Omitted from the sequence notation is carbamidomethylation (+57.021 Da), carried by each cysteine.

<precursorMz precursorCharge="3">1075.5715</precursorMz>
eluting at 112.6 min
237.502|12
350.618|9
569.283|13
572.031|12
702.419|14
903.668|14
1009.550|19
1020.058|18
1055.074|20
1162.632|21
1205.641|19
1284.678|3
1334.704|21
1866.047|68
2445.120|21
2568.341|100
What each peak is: y8 702.419; y20 1866.047; y23++ +AGD 1055.074; y26++ +STL 1205.641; y28 +SA 2568.341; y28++ 1284.678
Possible identities: {"LSPEMVSASTLAGDPITARLTAAPGN[+0.9840]GASIGGLK": "55%", "something else": "45%"}
Measured neutral mass: 3223.693 Da

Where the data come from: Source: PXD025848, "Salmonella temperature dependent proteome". Species: Salmonella enterica subsp. enterica serovar Typhimurium str. 14028S. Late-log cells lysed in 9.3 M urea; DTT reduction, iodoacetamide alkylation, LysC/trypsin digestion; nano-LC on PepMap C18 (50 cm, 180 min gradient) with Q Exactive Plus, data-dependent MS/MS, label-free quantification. Recorded for this sample: strain: 14028s (NCTC 12023); genotype: wild type; material: whole cell lysate; treatment: growth temperature 20 °C; medium: LB medium. The enzyme used for digestion was trypsin.